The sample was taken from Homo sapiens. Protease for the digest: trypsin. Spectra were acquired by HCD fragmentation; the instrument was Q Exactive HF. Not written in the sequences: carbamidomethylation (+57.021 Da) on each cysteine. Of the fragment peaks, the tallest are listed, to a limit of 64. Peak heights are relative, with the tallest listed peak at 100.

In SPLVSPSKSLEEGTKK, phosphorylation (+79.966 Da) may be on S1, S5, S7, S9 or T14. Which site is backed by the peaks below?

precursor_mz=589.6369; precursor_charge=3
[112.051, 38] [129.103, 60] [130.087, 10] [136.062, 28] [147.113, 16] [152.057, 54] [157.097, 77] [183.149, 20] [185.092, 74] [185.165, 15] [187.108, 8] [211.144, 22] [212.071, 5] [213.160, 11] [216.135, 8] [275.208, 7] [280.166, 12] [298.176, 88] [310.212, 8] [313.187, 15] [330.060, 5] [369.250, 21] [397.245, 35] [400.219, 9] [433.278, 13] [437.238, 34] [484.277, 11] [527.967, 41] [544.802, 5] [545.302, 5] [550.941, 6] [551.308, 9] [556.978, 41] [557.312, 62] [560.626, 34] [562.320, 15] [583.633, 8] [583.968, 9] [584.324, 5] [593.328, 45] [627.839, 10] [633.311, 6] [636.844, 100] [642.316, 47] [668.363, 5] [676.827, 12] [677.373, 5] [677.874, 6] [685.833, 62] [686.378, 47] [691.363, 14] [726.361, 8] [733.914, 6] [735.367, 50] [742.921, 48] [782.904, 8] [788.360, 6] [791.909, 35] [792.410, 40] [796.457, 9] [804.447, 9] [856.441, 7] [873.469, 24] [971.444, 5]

What is seen for b7 at 668.363, b8 at 796.457 and y8 at 971.444 fits S9 and does not fit S7. ion(s): b5 at 484.277, y11++ at 642.316 and b8 at 796.457 | fits: S9 | does not fit: S5. Evidence: y4 at 433.278, y5 at 562.320 and y6 at 691.363. Fits S9. Does not fit T14. So it is S9: SPLVSPSKS(ph)LEEGTKK.

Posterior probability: 99%
Fragment assignments:
147.113,y1
275.208,y2
433.278,y4
562.320,y5
691.363,y6
804.447,y7
971.444,y8
642.316,y11++
685.833,y12++
735.367,y13++
791.909,y14++
560.626,y15+++
185.092,b2
298.176,b3
397.245,b4
484.277,b5
668.363,b7
796.457,b8
129.103,y1-H2O
130.087,y1-NH3
873.469,y8-H3PO4
437.238,y8-H3PO4++
544.802,y10-H3PO4++
593.328,y11-H3PO4++
633.311,y11-H2O++
636.844,y12-H3PO4++
676.827,y12-H2O++
686.378,y13-H3PO4++
726.361,y13-H2O++
742.921,y14-H3PO4++
782.904,y14-H2O++
280.166,b3-H2O
157.097,a2
369.250,a4
556.978,precursor-H3PO4+++
583.633,precursor-H2O+++
183.149,int. PL-CO
185.165,int. LV-CO
187.108,int. VS
211.144,int. PL
213.160,int. LV
216.135,int. SK
310.212,int. PLV
313.187,int. PSK
400.219,int. SPSK
545.302,y10-H3PO4++ isotope
557.312,precursor-H3PO4+++ isotope
583.968,precursor-H2O+++ isotope
792.410,y14++ isotope